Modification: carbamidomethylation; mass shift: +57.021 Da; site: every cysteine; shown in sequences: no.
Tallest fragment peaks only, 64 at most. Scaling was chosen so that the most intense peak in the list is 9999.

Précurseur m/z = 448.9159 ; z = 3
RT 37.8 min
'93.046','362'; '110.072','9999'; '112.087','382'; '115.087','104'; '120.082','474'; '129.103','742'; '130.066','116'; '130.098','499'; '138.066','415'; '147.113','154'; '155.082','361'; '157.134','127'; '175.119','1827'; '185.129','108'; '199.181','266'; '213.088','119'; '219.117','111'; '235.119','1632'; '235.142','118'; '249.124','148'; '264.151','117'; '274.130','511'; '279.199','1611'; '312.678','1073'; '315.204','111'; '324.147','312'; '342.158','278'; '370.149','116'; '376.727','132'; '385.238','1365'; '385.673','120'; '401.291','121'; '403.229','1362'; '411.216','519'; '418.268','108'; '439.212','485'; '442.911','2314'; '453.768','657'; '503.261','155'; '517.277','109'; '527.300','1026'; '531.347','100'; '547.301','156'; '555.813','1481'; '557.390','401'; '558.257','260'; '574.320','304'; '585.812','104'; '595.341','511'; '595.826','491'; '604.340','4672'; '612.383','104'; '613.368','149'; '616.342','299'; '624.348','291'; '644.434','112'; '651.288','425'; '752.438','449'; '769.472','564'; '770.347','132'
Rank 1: HPGFHPDLLRR
Probability: 99%
Other contenders: nothing close
Chemical formula: C61H93N21O14; Monoisotopic mass: 1343.7211 Da; Cleavages seen: 7 of 10; Source protein: Krueppel-like factor 16 (KLF16, Q9BXK1); Residues: 209-219; Species: Homo sapiens; Order not fixed by the main ion series: P6-D7, L8-R10
Ions assigned: H immonium at 110.072; R-NH3 immonium at 112.087; F immonium at 120.082; internal PG at 155.082; y1 at 175.119; internal PD at 213.088; b2 at 235.119; b3-H2O at 274.130; y4++ at 279.199; internal GFH at 342.158; y6-NH3++ at 376.727; y6++ at 385.238; b7-H2O++ at 385.673; y10+++ at 403.229; a4 at 411.216; b4 at 439.212; prec-H2O+++ at 442.911; y7++ at 453.768; y8++ at 527.300; y9-NH3++ at 547.301; y9++ at 555.813; y4 at 557.390; b5-H2O at 558.257; b10++ at 585.812; y10-H2O++ at 595.341; y10-NH3++ at 595.826; y10++ at 604.340; internal PGFHPD at 651.288; y6-NH3 at 752.438; y6 at 769.472

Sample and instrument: The sample analysed here came from Homo sapiens. Recorded for this sample: treatment: SP1 motif DNA; method: label-free; reduction/alkylation: TCEP and MMTS. The digestion used trypsin. The experiment used HCD for fragmentation.